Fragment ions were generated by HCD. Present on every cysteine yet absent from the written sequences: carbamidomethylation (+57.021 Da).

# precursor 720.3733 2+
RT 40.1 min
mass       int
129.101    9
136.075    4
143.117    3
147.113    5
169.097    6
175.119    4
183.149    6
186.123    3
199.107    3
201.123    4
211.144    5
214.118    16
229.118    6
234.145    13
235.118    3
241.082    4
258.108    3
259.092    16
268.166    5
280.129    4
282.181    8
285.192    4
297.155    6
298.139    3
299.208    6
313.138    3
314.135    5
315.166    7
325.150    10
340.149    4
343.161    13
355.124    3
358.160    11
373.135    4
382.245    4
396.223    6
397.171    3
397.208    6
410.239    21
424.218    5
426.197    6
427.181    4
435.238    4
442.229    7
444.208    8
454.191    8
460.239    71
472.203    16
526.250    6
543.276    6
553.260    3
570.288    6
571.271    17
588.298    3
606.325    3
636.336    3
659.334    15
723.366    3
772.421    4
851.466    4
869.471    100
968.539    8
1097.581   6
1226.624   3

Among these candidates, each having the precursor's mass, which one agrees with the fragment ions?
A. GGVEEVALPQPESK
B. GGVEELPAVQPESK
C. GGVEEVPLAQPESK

C; GGVEEVPLAQPESK. A count of matched b and y ions gives 13 for A, 10 for B and 15 for C.

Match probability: 99%
Assignments:
  129.101 y1-H2O
  147.113 y1
  183.149 internal-PL-CO
  186.123 a3
  201.123 internal-VE-CO
  211.144 internal-PL
  214.118 b3
  229.118 internal-VE
  234.145 y2
  241.082 internal-EE-H2O
  259.092 internal-EE
  282.181 internal-PLA
  297.155 internal-AQP
  314.135 internal-PES
  315.166 a4
  325.150 b4-H2O
  340.149 internal-VEE-H2O
  343.161 b4
  358.160 internal-VEE
  410.239 internal-PLAQ
  426.197 internal-AQPE
  435.238 y8^2
  442.229 y4-H2O
  444.208 a5
  454.191 b5-H2O
  460.239 y4
  472.203 b5
  543.276 a6
  553.260 b6-H2O
  570.288 y5-H2O
  571.271 b6
  588.298 y5
  636.336 internal-PLAQPE
  659.334 y6
  772.421 y7
  851.466 y8-H2O
  869.471 y8
  968.539 y9
  1097.581 y10
  1226.624 y11